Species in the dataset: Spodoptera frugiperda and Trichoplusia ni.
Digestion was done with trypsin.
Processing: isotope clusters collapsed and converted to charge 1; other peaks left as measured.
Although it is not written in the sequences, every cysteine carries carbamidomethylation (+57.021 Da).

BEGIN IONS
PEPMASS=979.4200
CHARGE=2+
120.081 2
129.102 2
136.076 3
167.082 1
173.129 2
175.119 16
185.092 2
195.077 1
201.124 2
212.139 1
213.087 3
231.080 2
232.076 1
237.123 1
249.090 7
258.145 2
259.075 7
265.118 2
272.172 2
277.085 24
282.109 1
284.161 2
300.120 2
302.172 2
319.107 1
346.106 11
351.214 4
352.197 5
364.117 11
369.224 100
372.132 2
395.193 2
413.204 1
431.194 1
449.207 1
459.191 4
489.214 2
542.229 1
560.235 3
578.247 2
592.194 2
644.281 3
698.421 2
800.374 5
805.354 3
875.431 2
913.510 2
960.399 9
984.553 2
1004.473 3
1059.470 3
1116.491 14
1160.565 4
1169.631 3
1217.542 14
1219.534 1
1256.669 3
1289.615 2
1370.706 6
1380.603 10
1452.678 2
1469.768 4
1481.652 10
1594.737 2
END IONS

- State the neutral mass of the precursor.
  1956.825 Da; that is (m/z − 1.00728) times 2.

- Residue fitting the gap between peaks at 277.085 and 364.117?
  Here the gap is 87.032, a match for serine (S) with its residue mass of 87.032.

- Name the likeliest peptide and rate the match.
  1. M[+15.9949]ESLTYTGVCGVCDPPR	0.90

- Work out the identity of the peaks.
  175.12 [y(1)+]; 272.17 [y(2)+]; 369.22 [y(3)+]; 644.28 [y(5)+]; 800.37 [y(7)+]; 960.40 [y(8)+]; 1059.47 [y(9)+]; 1116.49 [y(10)+]; 1217.54 [y(11)+]; 1380.60 [y(12)+]; 1481.65 [y(13)+]; 1594.74 [y(14)+]; 277.09 [b(2)+]; 364.12 [b(3)+]; 578.25 [b(5)+]; 351.21 [y(3)-H2O+]; 352.20 [y(3)-NH3+]; 213.09 [b(2)-CH4SO+]; 259.08 [b(2)-H2O+]; 300.12 [b(3)-CH4SO+]; 346.11 [b(3)-H2O+]; 413.20 [b(4)-CH4SO+]; 459.19 [b(4)-H2O+]; 560.24 [b(5)-H2O+]; 249.09 [a(2)+]; 173.13 [internal SL-CO]; 201.12 [internal SL]; 237.12 [internal TY-CO]; 258.15 [internal TGV]; 265.12 [internal TY]; 284.16 [internal SLT-H2O]; 302.17 [internal SLT]; 136.08 [immonium Y]